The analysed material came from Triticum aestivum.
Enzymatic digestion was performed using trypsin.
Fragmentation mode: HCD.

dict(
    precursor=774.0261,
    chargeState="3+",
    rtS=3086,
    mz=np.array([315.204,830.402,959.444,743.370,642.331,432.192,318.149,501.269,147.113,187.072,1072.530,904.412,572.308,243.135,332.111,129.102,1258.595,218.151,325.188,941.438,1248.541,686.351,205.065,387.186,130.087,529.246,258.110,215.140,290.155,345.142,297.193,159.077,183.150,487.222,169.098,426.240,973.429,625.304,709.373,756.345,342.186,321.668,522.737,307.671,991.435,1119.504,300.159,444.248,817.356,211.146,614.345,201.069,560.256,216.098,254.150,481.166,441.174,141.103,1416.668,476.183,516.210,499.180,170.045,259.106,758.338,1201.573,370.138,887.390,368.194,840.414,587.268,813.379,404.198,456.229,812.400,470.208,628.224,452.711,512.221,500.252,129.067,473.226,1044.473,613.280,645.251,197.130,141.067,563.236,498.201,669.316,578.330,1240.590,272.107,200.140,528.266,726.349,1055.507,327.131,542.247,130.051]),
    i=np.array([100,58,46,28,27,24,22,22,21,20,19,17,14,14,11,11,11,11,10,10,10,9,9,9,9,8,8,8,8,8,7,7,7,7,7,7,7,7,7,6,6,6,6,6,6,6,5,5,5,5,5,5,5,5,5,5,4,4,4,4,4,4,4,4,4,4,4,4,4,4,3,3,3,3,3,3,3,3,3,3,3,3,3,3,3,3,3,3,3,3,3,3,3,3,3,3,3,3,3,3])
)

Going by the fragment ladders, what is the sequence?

From precursor m/z 774.0261 and charge 3+, the neutral mass comes to 2319.056 Da.

y series | from C-terminus | start H2O + H+ (19.018):
y1 147.113: +128.095 = K
y2 218.151: +71.038 = A
y3 315.204: +97.053 = P
y4 444.248: +129.044 = E
y5 501.269: +57.021 = G
y6 572.308: +71.039 = A
y7 686.351: +114.043 = N
y8 743.370: +57.019 = G
y9 830.402: +87.032 = S
y10 959.444: +129.042 = E
y11 1072.530: +113.086 = L/I
y12 1201.573: +129.043 = E
y13 1258.595: +57.022 = G
y15 1416.668: +158.073 = a gap that could be A + S, or G + T
Subtract the last y ion from the whole peptide (MH+): 903.40 = an unresolved gap

b ions: N-terminus first, starting mass one proton (1.007):
b2 205.065: +204.058 = a gap that could be C + T, or G + M(+15.99)
b3 318.149: +113.084 = L/I
b4 432.192: +114.043 = N
b5 529.246: +97.054 = P
b6 642.331: +113.085 = L/I
b8 904.412: +262.081 = a gap that could be D + F, or D + M(+15.99), or M + M
b ion 1119.504: +215.092 = a gap that could be N + T, or Q + S
b ion 1248.541: +129.037 = E

So far the sequence reads (204.058 Da)LNPL(262.081 Da)(158.073 Da)GELESGNAGEPAK, with masses in place of the unread parts. Leu and Ile weigh the same, so both are written L.

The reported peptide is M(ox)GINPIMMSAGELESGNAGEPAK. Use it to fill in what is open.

M(ox)G accounts for the 204.058 gap (calc. 204.057).
MM accounts for the 262.081 gap (calc. 262.081).
SA accounts for the 158.073 gap (calc. 158.069).
Total: 2319.055 Da calculated, 2319.056 Da from the precursor.

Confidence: secure
Fragment annotation:
y1: 147.11
y2: 218.15
y3: 315.20
y4: 444.25
y5: 501.27
y6: 572.31
y7: 686.35
y8: 743.37
y9: 830.40
y10: 959.44
y11: 1072.53
y12: 1201.57
y13: 1258.60
y15: 1416.67
b2: 205.07
b3: 318.15
b4: 432.19
b5: 529.25
b6: 642.33
b8: 904.41
b11: 1119.50
b12: 1248.54
y1-H2O: 129.10
y1-NH3: 130.09
y2-H2O: 200.14
y3-H2O: 297.19
y4-H2O: 426.24
y7-NH3: 669.32
y8-NH3: 726.35
y9-H2O: 812.40
y9-NH3: 813.38
y10-H2O: 941.44
y11-NH3: 1055.51
y13-H2O: 1240.59
b2-CH4SO: 141.07
b3-CH4SO: 254.15
b4-CH4SO: 368.19
b5-NH3: 512.22
b6-CH4SO: 578.33
b6-NH3: 625.30
b7-CH4SO: 709.37
b7-NH3: 756.35
b8-CH4SO: 840.41
b8-NH3: 887.39
b9-H2O: 973.43
b10-H2O: 1044.47
a3: 290.16
a4: 404.20
internal AG: 129.07
internal PA-CO: 141.10
internal SA: 159.08
internal PA: 169.10
internal PI-CO: 183.15
internal GE: 187.07
internal PI: 211.15
internal EL-CO: 215.14
internal SAG: 216.10
internal EL: 243.14
internal AGE: 258.11
internal SGN: 259.11
internal INP: 325.19
internal PIM: 342.19
internal SAGE: 345.14
internal LESG: 387.19
internal NPIM: 456.23
internal PIMM: 473.23
internal PIMMS: 560.26